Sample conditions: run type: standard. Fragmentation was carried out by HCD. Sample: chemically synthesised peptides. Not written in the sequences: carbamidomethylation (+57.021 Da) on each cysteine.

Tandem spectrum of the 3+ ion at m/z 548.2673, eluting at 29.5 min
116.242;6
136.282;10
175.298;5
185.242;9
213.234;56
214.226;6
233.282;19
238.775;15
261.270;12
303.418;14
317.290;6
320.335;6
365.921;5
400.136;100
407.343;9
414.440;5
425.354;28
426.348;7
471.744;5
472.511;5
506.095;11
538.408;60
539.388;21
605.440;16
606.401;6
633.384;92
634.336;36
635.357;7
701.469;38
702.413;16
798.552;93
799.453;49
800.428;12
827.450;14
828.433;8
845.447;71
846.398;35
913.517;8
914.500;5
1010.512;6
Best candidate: YRSPEPDPYLSYR
P(correct): 60%
Other candidates: other (40%)
Annotation: y(8) = 1010.512